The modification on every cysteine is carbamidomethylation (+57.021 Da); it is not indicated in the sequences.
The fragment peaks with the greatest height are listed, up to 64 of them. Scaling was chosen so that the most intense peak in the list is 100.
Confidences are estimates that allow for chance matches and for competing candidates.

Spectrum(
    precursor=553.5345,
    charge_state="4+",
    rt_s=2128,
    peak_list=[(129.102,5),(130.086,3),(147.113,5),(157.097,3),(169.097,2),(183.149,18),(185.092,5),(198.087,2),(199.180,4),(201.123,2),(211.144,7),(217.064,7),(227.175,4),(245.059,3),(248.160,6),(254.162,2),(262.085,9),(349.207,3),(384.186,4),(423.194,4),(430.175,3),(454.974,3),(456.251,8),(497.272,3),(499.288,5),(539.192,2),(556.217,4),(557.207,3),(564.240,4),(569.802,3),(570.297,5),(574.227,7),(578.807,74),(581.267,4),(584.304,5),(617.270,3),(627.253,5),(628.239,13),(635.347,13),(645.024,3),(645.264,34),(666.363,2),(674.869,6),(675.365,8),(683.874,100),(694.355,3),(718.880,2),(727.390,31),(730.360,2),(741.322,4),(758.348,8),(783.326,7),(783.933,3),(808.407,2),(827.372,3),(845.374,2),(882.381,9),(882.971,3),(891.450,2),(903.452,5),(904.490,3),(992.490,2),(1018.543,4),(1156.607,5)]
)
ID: M[+15.9949]NPASGALSPLPRPNGTANTTK
ID confidence: secure
Not ruled out: nothing close
Formula: C92H155N29O32S | Precursor mass error: -1.1 ppm | From protein: AMMECR1-like protein (AMMECR1L, Q6DCA0) | Neutral mass: 2210.109 Da | Stretches of unproven order: M1-N2, P3-A4, S5-G6, P10-L11, P12-R13, P14-N19
Fragment annotation:
* 683.87 = y13²⁺
* 578.81 = y11²⁺
* 645.26 = b7
* 727.39 = y14²⁺
* 183.15 = internal PL-CO
* 628.24 = b7-NH3
* 262.09 = b2
* 758.35 = b8
* 675.37 = y13-NH3²⁺
* 456.25 = y13³⁺
* 211.14 = internal PL
* 574.23 = b6
* 674.87 = y13-H2O²⁺
* 248.16 = y2
* 129.10 = y1-H2O
* 147.11 = y1
* 570.30 = y11-NH3²⁺
* 1156.61 = y11
* 627.25 = b7-H2O
* 903.45 = y9
* 185.09 = internal SP
* 384.19 = internal PASGA
* 556.22 = b6-H2O
* 741.32 = b8-NH3
* 581.27 = b7-CH4SO
* 430.18 = b4
* 694.36 = b14-H2O²⁺
* 882.97 = y18-NH3²⁺
* 130.09 = y1-NH3
* 827.37 = b9-H2O
* 245.06 = b2-NH3
* 349.21 = y3
* 557.21 = b6-NH3
* 497.27 = internal PASGAL
* 569.80 = y11-H2O²⁺
* 157.10 = internal SP-CO
* 617.27 = a7
* 783.93 = y15²⁺
* 254.16 = internal PR
* 201.12 = internal LS
* 718.88 = y14-NH3²⁺
* 198.09 = b2-CH4SO
* 169.10 = internal PA
* 845.37 = b9

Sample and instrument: organism=Homo sapiens. Digestion enzyme: trypsin. Tandem mass spectra were obtained by HCD.